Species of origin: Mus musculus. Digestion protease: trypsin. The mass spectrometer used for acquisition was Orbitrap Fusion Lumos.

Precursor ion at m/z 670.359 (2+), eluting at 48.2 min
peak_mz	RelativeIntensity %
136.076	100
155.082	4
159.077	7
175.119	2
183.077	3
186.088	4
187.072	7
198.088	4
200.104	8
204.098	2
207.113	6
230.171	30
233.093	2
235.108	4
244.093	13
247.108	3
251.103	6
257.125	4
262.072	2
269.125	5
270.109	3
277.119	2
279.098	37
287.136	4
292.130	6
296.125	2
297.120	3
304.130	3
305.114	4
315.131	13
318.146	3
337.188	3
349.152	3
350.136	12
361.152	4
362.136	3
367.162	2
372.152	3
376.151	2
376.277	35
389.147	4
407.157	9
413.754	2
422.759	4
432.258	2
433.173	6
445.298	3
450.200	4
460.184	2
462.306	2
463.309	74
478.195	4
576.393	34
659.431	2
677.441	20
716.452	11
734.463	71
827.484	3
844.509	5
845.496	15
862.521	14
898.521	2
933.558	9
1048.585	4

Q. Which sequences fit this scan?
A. GAYDAQGTLSK[TMT6plex] (high, 99%)

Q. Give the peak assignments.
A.
ion	m/z
y1	376.277
y2	463.309
y3	576.393
y4	677.441
y5	734.463
y6	862.521
y7	933.558
y8	1048.585
b3	292.130
b4	407.157
b5	478.195
y2-H2O	445.298
y4-H2O	659.431
y5-H2O	716.452
y6-H2O	844.509
y6-NH3	845.496
y6-H2O^2	422.759
b4-H2O	389.147
b5-H2O	460.184
a5	450.200
internal-GT	159.077
internal-QG	186.088
internal-DA	187.072
internal-AQ	200.104
internal-AY-CO	207.113
internal-AY	235.108
internal-YD-CO	251.103
internal-AQG	257.125
internal-QGT-H2O	269.125
internal-YD	279.098
internal-QGT	287.136
internal-DAQ	315.131
internal-AYD	350.136
internal-DAQG	372.152
imm(Y)	136.076
whole tag	230.171

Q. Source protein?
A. Isoform 4 of Myelin basic protein (Mbp, P04370-4), residues 167 to 177; the same sequence is also encoded elsewhere (other genes: 1).